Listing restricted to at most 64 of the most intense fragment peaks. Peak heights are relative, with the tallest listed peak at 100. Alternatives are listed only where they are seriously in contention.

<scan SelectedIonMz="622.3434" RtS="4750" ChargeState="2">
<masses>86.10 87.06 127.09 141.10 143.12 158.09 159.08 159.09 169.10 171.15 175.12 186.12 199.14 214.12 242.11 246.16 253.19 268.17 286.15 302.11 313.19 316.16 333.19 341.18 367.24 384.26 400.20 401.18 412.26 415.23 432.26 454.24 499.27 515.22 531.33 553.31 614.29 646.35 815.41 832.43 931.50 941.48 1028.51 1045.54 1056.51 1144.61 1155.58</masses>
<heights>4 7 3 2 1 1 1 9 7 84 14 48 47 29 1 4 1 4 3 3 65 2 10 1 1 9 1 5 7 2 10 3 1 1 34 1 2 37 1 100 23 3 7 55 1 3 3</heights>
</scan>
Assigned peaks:
* 175.12 = y1
* 246.16 = y2
* 333.19 = y3
* 432.26 = y4
* 531.33 = y5
* 646.35 = y6
* 832.43 = y7
* 931.50 = y8
* 1045.54 = y9
* 1144.61 = y10
* 199.14 = b2
* 313.19 = b3
* 412.26 = b4
* 158.09 = y1-NH3
* 316.16 = y3-NH3
* 415.23 = y4-NH3
* 815.41 = y7-NH3
* 1028.51 = y9-NH3
* 171.15 = a2
* 384.26 = a4
* 159.08 = int. SA
* 186.12 = int. VN-CO
* 214.12 = int. VN
* 286.15 = int. VW
* 302.11 = int. WD
* 400.20 = int. NVW
* 401.18 = int. VWD
* 499.27 = int. VNVW
* 515.22 = int. NVWD
* 87.06 = imm(N)
* 159.09 = imm(W)
First choice: VVNVWDVVSAR
Est. probability: 99%
Mods: none
Error: +0.1 ppm
Intensity explained: 94%
Bonds covered: 10 of 10
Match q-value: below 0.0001

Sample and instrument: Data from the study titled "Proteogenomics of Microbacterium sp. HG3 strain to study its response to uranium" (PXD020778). In terms of species, the sample is from Microbacterium sp. Experimental condition: strain: HG3. enzyme=trypsin. The instrument in this experiment was Q Exactive HF.